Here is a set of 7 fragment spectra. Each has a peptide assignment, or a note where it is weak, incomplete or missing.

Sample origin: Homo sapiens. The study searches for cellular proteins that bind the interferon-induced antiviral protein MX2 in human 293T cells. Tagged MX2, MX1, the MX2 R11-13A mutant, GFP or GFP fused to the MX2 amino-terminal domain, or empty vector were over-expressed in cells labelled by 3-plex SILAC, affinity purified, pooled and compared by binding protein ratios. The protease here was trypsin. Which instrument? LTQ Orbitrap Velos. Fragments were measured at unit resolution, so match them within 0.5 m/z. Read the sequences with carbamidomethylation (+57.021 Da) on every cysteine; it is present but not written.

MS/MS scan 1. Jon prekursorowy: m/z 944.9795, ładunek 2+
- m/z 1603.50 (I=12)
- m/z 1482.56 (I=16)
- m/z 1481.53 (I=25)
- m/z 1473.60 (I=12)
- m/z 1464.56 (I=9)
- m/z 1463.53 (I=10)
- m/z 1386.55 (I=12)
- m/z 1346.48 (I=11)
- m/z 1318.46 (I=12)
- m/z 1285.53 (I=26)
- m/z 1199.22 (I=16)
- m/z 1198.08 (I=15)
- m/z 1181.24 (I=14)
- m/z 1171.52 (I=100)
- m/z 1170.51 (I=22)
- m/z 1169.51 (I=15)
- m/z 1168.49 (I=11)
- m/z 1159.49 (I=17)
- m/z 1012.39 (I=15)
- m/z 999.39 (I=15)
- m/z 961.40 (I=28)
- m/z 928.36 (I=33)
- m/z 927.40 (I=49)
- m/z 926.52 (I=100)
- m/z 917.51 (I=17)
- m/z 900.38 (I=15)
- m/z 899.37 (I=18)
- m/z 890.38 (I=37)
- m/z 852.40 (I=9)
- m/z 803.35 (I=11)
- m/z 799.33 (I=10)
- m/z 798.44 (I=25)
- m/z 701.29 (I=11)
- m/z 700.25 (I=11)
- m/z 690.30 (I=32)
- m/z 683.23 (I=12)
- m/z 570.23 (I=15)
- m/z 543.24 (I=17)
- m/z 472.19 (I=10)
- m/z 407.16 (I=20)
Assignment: GQETSTNPIASIFAWTR[Label:13C(6)15N(4)]
Conf.: 99%
Fragment matches:
- m/z 1603.50 (I=12) (unknown)
- m/z 1482.56 (I=16) (unknown)
- m/z 1481.53 (I=25) (unknown)
- m/z 1473.60 (I=12) (y13)
- m/z 1464.56 (I=9) (unknown)
- m/z 1463.53 (I=10) (unknown)
- m/z 1386.55 (I=12) (y12)
- m/z 1346.48 (I=11) (b13)
- m/z 1318.46 (I=12) (unknown)
- m/z 1285.53 (I=26) (y11)
- m/z 1199.22 (I=16) (unknown)
- m/z 1198.08 (I=15) (unknown)
- m/z 1181.24 (I=14) (unknown)
- m/z 1171.52 (I=100) (y10)
- m/z 1170.51 (I=22) (unknown)
- m/z 1169.51 (I=15) (unknown)
- m/z 1168.49 (I=11) (unknown)
- m/z 1159.49 (I=17) (unknown)
- m/z 1012.39 (I=15) (unknown)
- m/z 999.39 (I=15) (b10)
- m/z 961.40 (I=28) (y8)
- m/z 928.36 (I=33) (unknown)
- m/z 927.40 (I=49) (unknown)
- m/z 926.52 (I=100) (unknown)
- m/z 917.51 (I=17) (unknown)
- m/z 900.38 (I=15) (unknown)
- m/z 899.37 (I=18) (unknown)
- m/z 890.38 (I=37) (y7)
- m/z 852.40 (I=9) (y15++)
- m/z 803.35 (I=11) (y6)
- m/z 799.33 (I=10) (unknown)
- m/z 798.44 (I=25) (unknown)
- m/z 701.29 (I=11) (unknown)
- m/z 700.25 (I=11) (b7-H2O)
- m/z 690.30 (I=32) (y5)
- m/z 683.23 (I=12) (unknown)
- m/z 570.23 (I=15) (unknown)
- m/z 543.24 (I=17) (y4)
- m/z 472.19 (I=10) (y3)
- m/z 407.16 (I=20) (unknown)

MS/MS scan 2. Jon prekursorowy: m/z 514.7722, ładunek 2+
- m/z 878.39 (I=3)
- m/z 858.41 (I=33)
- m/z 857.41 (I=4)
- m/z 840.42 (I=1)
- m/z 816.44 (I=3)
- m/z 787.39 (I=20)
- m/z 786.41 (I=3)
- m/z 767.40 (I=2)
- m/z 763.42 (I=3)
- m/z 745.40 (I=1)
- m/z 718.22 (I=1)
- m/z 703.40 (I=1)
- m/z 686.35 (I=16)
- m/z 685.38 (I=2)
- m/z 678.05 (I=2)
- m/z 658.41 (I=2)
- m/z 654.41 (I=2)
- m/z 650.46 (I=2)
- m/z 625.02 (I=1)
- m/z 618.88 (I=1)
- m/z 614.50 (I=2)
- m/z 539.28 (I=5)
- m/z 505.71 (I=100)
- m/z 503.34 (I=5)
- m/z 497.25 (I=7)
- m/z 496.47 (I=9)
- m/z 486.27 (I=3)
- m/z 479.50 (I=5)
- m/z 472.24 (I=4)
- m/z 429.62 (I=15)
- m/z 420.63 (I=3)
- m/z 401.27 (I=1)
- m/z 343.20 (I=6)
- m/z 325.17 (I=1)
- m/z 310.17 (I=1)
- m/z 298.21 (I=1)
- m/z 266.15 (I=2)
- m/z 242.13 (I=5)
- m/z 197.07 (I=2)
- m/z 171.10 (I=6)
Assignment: GLATFCLDK[Label:2H(4)]
Conf.: 99%
Fragment matches:
- m/z 878.39 (I=3) (b8)
- m/z 858.41 (I=33) (y7)
- m/z 857.41 (I=4) (unknown)
- m/z 840.42 (I=1) (unknown)
- m/z 816.44 (I=3) (unknown)
- m/z 787.39 (I=20) (y6)
- m/z 786.41 (I=3) (unknown)
- m/z 767.40 (I=2) (unknown)
- m/z 763.42 (I=3) (b7)
- m/z 745.40 (I=1) (unknown)
- m/z 718.22 (I=1) (unknown)
- m/z 703.40 (I=1) (unknown)
- m/z 686.35 (I=16) (y5)
- m/z 685.38 (I=2) (unknown)
- m/z 678.05 (I=2) (unknown)
- m/z 658.41 (I=2) (unknown)
- m/z 654.41 (I=2) (unknown)
- m/z 650.46 (I=2) (unknown)
- m/z 625.02 (I=1) (unknown)
- m/z 618.88 (I=1) (unknown)
- m/z 614.50 (I=2) (unknown)
- m/z 539.28 (I=5) (y4)
- m/z 505.71 (I=100) (precursor-H2O++)
- m/z 503.34 (I=5) (unknown)
- m/z 497.25 (I=7) (unknown)
- m/z 496.47 (I=9) (unknown)
- m/z 486.27 (I=3) (y8++)
- m/z 479.50 (I=5) (unknown)
- m/z 472.24 (I=4) (b5-H2O)
- m/z 429.62 (I=15) (y7++)
- m/z 420.63 (I=3) (unknown)
- m/z 401.27 (I=1) (unknown)
- m/z 343.20 (I=6) (b4)
- m/z 325.17 (I=1) (unknown)
- m/z 310.17 (I=1) (unknown)
- m/z 298.21 (I=1) (unknown)
- m/z 266.15 (I=2) (y2)
- m/z 242.13 (I=5) (b3)
- m/z 197.07 (I=2) (unknown)
- m/z 171.10 (I=6) (b2)

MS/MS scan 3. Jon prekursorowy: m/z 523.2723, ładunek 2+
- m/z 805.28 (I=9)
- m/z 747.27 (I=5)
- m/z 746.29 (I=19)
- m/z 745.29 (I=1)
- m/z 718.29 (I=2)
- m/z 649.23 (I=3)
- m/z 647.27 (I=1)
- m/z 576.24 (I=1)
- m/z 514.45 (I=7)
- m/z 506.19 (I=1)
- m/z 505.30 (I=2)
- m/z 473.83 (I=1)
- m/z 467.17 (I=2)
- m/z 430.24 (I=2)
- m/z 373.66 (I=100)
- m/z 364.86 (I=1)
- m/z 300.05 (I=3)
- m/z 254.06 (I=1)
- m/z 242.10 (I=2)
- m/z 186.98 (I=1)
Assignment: EGIPPDQQR[Label:13C(6)]
Conf.: 75%
Alternative assignments: anything else (25%)
Fragment matches:
- m/z 805.28 (I=9) (unknown)
- m/z 747.27 (I=5) (y6 13C)
- m/z 746.29 (I=19) (y6)
- m/z 745.29 (I=1) (unknown)
- m/z 718.29 (I=2) (unknown)
- m/z 649.23 (I=3) (y5)
- m/z 647.27 (I=1) (unknown)
- m/z 576.24 (I=1) (unknown)
- m/z 514.45 (I=7) (precursor-H2O++)
- m/z 506.19 (I=1) (unknown)
- m/z 505.30 (I=2) (unknown)
- m/z 473.83 (I=1) (unknown)
- m/z 467.17 (I=2) (unknown)
- m/z 430.24 (I=2) (unknown)
- m/z 373.66 (I=100) (y6++)
- m/z 364.86 (I=1) (unknown)
- m/z 300.05 (I=3) (b3)
- m/z 254.06 (I=1) (unknown)
- m/z 242.10 (I=2) (unknown)
- m/z 186.98 (I=1) (unknown)

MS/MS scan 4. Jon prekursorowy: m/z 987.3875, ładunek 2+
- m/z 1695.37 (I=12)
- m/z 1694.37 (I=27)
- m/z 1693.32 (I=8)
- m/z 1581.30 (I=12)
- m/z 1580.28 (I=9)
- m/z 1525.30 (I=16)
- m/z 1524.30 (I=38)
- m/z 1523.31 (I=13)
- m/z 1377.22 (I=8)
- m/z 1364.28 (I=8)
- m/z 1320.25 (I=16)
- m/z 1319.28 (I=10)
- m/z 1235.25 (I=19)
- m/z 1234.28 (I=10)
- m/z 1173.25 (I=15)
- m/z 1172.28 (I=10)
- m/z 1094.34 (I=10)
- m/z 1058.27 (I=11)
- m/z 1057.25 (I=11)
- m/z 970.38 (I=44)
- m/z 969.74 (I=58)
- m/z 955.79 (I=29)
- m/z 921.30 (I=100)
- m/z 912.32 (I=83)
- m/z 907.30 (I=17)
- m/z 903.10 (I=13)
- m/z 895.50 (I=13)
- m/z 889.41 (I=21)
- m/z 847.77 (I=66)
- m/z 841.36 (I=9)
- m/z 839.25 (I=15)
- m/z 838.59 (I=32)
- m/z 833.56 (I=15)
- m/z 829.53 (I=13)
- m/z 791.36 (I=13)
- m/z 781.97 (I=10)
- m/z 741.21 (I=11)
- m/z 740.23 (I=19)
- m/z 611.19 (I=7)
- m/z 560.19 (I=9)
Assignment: K[Label:13C(6)15N(2)]EESEESDDDM[Oxidation]GFGLFD
Conf.: 99%
Fragment matches:
- m/z 1695.37 (I=12) (unknown)
- m/z 1694.37 (I=27) (unknown)
- m/z 1693.32 (I=8) (unknown)
- m/z 1581.30 (I=12) (unknown)
- m/z 1580.28 (I=9) (unknown)
- m/z 1525.30 (I=16) (unknown)
- m/z 1524.30 (I=38) (unknown)
- m/z 1523.31 (I=13) (b13)
- m/z 1377.22 (I=8) (unknown)
- m/z 1364.28 (I=8) (unknown)
- m/z 1320.25 (I=16) (unknown)
- m/z 1319.28 (I=10) (b11)
- m/z 1235.25 (I=19) (unknown)
- m/z 1234.28 (I=10) (y11)
- m/z 1173.25 (I=15) (unknown)
- m/z 1172.28 (I=10) (b10)
- m/z 1094.34 (I=10) (unknown)
- m/z 1058.27 (I=11) (unknown)
- m/z 1057.25 (I=11) (b9)
- m/z 970.38 (I=44) (unknown)
- m/z 969.74 (I=58) (unknown)
- m/z 955.79 (I=29) (unknown)
- m/z 921.30 (I=100) (b16++)
- m/z 912.32 (I=83) (unknown)
- m/z 907.30 (I=17) (unknown)
- m/z 903.10 (I=13) (unknown)
- m/z 895.50 (I=13) (unknown)
- m/z 889.41 (I=21) (unknown)
- m/z 847.77 (I=66) (b15++)
- m/z 841.36 (I=9) (unknown)
- m/z 839.25 (I=15) (unknown)
- m/z 838.59 (I=32) (unknown)
- m/z 833.56 (I=15) (unknown)
- m/z 829.53 (I=13) (unknown)
- m/z 791.36 (I=13) (unknown)
- m/z 781.97 (I=10) (unknown)
- m/z 741.21 (I=11) (b6 13C)
- m/z 740.23 (I=19) (b6)
- m/z 611.19 (I=7) (b5)
- m/z 560.19 (I=9) (unknown)

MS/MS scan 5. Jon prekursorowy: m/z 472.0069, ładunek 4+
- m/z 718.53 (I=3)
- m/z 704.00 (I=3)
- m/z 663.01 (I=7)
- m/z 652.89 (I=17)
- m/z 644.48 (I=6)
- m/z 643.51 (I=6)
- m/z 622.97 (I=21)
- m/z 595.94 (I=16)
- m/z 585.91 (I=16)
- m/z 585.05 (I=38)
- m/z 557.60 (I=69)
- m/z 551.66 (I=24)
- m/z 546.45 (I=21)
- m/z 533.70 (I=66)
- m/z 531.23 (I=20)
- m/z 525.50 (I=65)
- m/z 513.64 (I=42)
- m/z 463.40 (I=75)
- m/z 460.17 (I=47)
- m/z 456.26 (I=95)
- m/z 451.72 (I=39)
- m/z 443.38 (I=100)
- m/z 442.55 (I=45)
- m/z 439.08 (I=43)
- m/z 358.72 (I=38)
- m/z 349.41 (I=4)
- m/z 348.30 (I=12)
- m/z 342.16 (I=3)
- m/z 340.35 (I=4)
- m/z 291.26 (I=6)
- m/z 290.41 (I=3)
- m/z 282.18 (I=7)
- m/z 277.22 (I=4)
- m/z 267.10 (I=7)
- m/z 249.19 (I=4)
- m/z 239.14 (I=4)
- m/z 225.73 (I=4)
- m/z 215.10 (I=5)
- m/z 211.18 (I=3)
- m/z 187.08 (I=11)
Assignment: DVK[Label:2H(4)]PHNVM[Oxidation]IDHEHR[Label:13C(6)]K[Label:2H(4)]
Conf.: 98%
Fragment matches:
- m/z 718.53 (I=3) (b12++)
- m/z 704.00 (I=3) (unknown)
- m/z 663.01 (I=7) (unknown)
- m/z 652.89 (I=17) (y10++)
- m/z 644.48 (I=6) (unknown)
- m/z 643.51 (I=6) (unknown)
- m/z 622.97 (I=21) (unknown)
- m/z 595.94 (I=16) (y9++)
- m/z 585.91 (I=16) (unknown)
- m/z 585.05 (I=38) (unknown)
- m/z 557.60 (I=69) (unknown)
- m/z 551.66 (I=24) (unknown)
- m/z 546.45 (I=21) (y8++)
- m/z 533.70 (I=66) (unknown)
- m/z 531.23 (I=20) (unknown)
- m/z 525.50 (I=65) (unknown)
- m/z 513.64 (I=42) (y12+++)
- m/z 463.40 (I=75) (unknown)
- m/z 460.17 (I=47) (unknown)
- m/z 456.26 (I=95) (unknown)
- m/z 451.72 (I=39) (unknown)
- m/z 443.38 (I=100) (unknown)
- m/z 442.55 (I=45) (unknown)
- m/z 439.08 (I=43) (unknown)
- m/z 358.72 (I=38) (y5++ or y8-H2O+++)
- m/z 349.41 (I=4) (unknown)
- m/z 348.30 (I=12) (b6++)
- m/z 342.16 (I=3) (unknown)
- m/z 340.35 (I=4) (unknown)
- m/z 291.26 (I=6) (b5++)
- m/z 290.41 (I=3) (y4++)
- m/z 282.18 (I=7) (unknown)
- m/z 277.22 (I=4) (unknown)
- m/z 267.10 (I=7) (unknown)
- m/z 249.19 (I=4) (unknown)
- m/z 239.14 (I=4) (unknown)
- m/z 225.73 (I=4) (y3++)
- m/z 215.10 (I=5) (b2)
- m/z 211.18 (I=3) (unknown)
- m/z 187.08 (I=11) (a2)

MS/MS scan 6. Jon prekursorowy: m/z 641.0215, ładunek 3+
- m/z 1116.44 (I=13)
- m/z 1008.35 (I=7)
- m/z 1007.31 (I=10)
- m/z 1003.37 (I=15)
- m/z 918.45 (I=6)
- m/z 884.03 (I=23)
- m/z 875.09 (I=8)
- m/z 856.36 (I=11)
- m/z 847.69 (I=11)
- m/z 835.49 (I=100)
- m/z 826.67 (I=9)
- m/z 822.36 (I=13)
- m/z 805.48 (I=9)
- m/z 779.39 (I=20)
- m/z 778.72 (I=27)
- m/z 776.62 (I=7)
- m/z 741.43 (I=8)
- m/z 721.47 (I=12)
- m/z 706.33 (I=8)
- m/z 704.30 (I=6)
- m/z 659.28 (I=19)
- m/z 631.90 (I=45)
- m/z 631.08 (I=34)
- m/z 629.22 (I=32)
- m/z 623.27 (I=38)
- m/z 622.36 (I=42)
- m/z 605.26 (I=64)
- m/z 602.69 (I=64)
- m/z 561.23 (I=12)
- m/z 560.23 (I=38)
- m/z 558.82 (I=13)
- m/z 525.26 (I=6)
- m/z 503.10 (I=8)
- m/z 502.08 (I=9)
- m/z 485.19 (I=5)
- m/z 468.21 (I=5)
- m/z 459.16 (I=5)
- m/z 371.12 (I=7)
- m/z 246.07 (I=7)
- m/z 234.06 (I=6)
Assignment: DK[Label:13C(6)15N(2)]LNNLVLFDK[Label:13C(6)15N(2)]ATYDK[Label:13C(6)15N(2)]
Conf.: 99%
Fragment matches:
- m/z 1116.44 (I=13) (y9)
- m/z 1008.35 (I=7) (unknown)
- m/z 1007.31 (I=10) (unknown)
- m/z 1003.37 (I=15) (y8)
- m/z 918.45 (I=6) (b8)
- m/z 884.03 (I=23) (b15++)
- m/z 875.09 (I=8) (b15-H2O++)
- m/z 856.36 (I=11) (y7)
- m/z 847.69 (I=11) (unknown)
- m/z 835.49 (I=100) (y14++)
- m/z 826.67 (I=9) (b14++ or y14-H2O++)
- m/z 822.36 (I=13) (unknown)
- m/z 805.48 (I=9) (b7)
- m/z 779.39 (I=20) (unknown)
- m/z 778.72 (I=27) (y13++)
- m/z 776.62 (I=7) (unknown)
- m/z 741.43 (I=8) (y6)
- m/z 721.47 (I=12) (unknown)
- m/z 706.33 (I=8) (b6)
- m/z 704.30 (I=6) (unknown)
- m/z 659.28 (I=19) (b11++)
- m/z 631.90 (I=45) (unknown)
- m/z 631.08 (I=34) (unknown)
- m/z 629.22 (I=32) (unknown)
- m/z 623.27 (I=38) (unknown)
- m/z 622.36 (I=42) (unknown)
- m/z 605.26 (I=64) (y5)
- m/z 602.69 (I=64) (y15+++)
- m/z 561.23 (I=12) (unknown)
- m/z 560.23 (I=38) (unknown)
- m/z 558.82 (I=13) (y9++)
- m/z 525.26 (I=6) (unknown)
- m/z 503.10 (I=8) (unknown)
- m/z 502.08 (I=9) (y8++)
- m/z 485.19 (I=5) (unknown)
- m/z 468.21 (I=5) (unknown)
- m/z 459.16 (I=5) (unknown)
- m/z 371.12 (I=7) (y6++)
- m/z 246.07 (I=7) (unknown)
- m/z 234.06 (I=6) (b2-H2O)

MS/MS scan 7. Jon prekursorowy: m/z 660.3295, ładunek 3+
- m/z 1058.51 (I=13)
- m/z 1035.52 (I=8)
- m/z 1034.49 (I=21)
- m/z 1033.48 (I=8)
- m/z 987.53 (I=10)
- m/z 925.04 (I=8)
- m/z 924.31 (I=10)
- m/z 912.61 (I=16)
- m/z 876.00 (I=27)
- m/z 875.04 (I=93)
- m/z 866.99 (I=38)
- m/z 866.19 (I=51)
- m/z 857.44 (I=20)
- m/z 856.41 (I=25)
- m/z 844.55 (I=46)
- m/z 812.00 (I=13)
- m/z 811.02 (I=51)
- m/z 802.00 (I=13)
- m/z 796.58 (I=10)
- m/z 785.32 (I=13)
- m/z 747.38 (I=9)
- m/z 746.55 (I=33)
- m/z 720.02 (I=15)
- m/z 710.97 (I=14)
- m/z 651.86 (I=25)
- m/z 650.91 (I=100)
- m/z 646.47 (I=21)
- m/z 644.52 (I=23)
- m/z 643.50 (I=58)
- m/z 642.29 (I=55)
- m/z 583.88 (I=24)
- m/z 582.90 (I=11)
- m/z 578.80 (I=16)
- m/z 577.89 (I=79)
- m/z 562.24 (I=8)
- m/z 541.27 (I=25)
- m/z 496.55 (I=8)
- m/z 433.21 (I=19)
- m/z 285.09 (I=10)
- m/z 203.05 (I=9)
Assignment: MVQEAEK[Label:13C(6)15N(2)]YK[Label:13C(6)15N(2)]AEDEVQR[Label:13C(6)15N(4)]
Conf.: 99%
Fragment matches:
- m/z 1058.51 (I=13) (unknown)
- m/z 1035.52 (I=8) (unknown)
- m/z 1034.49 (I=21) (unknown)
- m/z 1033.48 (I=8) (unknown)
- m/z 987.53 (I=10) (b8)
- m/z 925.04 (I=8) (unknown)
- m/z 924.31 (I=10) (y15++)
- m/z 912.61 (I=16) (unknown)
- m/z 876.00 (I=27) (unknown)
- m/z 875.04 (I=93) (y14++)
- m/z 866.99 (I=38) (unknown)
- m/z 866.19 (I=51) (unknown)
- m/z 857.44 (I=20) (unknown)
- m/z 856.41 (I=25) (y7)
- m/z 844.55 (I=46) (unknown)
- m/z 812.00 (I=13) (unknown)
- m/z 811.02 (I=51) (y13++)
- m/z 802.00 (I=13) (y13-H2O++)
- m/z 796.58 (I=10) (unknown)
- m/z 785.32 (I=13) (y6)
- m/z 747.38 (I=9) (unknown)
- m/z 746.55 (I=33) (y12++)
- m/z 720.02 (I=15) (b12++)
- m/z 710.97 (I=14) (y11++ or b12-H2O++)
- m/z 651.86 (I=25) (unknown)
- m/z 650.91 (I=100) (unknown)
- m/z 646.47 (I=21) (y10++)
- m/z 644.52 (I=23) (unknown)
- m/z 643.50 (I=58) (unknown)
- m/z 642.29 (I=55) (unknown)
- m/z 583.88 (I=24) (y14+++)
- m/z 582.90 (I=11) (unknown)
- m/z 578.80 (I=16) (unknown)
- m/z 577.89 (I=79) (unknown)
- m/z 562.24 (I=8) (b9++)
- m/z 541.27 (I=25) (unknown)
- m/z 496.55 (I=8) (y8++)
- m/z 433.21 (I=19) (unknown)
- m/z 285.09 (I=10) (unknown)
- m/z 203.05 (I=9) (a2)